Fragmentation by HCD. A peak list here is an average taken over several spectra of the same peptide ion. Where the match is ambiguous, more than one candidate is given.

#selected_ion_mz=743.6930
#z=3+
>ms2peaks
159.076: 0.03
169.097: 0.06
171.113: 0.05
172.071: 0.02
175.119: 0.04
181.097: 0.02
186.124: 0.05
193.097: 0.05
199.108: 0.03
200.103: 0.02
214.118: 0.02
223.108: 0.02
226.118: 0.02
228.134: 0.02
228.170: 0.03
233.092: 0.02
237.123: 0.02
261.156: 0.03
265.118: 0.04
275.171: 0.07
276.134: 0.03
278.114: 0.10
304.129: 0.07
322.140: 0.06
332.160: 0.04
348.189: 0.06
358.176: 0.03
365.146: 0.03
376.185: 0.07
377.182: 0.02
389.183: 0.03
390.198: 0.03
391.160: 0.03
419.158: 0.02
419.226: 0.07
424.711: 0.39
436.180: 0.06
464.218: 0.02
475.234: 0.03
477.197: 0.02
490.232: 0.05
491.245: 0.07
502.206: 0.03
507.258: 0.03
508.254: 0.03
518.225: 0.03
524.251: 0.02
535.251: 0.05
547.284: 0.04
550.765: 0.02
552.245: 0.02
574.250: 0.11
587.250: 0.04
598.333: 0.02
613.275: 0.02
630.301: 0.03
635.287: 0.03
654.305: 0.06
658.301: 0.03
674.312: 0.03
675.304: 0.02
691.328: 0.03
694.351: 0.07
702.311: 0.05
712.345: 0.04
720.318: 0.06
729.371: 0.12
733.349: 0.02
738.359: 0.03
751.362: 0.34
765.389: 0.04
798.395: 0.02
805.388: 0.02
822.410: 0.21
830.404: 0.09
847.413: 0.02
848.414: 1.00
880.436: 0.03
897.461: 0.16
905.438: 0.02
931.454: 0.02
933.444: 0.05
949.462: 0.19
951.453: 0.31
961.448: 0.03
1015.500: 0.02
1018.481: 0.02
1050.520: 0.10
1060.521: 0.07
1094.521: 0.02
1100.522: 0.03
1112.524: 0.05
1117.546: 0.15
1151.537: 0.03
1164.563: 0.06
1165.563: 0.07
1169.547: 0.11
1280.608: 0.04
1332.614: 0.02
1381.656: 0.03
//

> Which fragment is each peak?
y3 = 275.17; y4 = 390.20; y5 = 491.25; y6 = 654.31; y7 = 751.36; y7(2+) = 376.19; y8 = 848.41; y8(2+) = 424.71; y9 = 949.46; y9(2+) = 475.23; y10 = 1112.52; y11 = 1169.55; y12 = 1332.61; b2 = 228.17; b6 = 598.33; b7 = 729.37; b9 = 897.46; b10 = 1060.52; b11 = 1117.55; b12 = 1280.61; b13 = 1381.66; b13(2+) = 691.33; y5-18(2+) = 237.12; y7-18 = 733.35; y8-18 = 830.40; y9-18 = 931.45; y10-18 = 1094.52; y11-18 = 1151.54; y12-17(2+) = 658.30; b7-17 = 712.35; b9-17 = 880.44; b11-17 = 1100.52; b11-17(2+) = 550.77; int PA = 169.10; int TP-28 = 171.11; int GN = 172.07; int TP-18 = 181.10; int TP = 199.11; int AQ = 200.10; int YT = 265.12; int GYT-18 = 304.13; int GYT = 322.14; int PAY = 332.16; int PPY = 358.18; int PAYG = 389.18; int PYTD = 477.20; int PAYGY = 552.25; int PPYTD = 574.25

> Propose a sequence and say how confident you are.
VKAQGNMPAYGYTPPYTDGAK 99%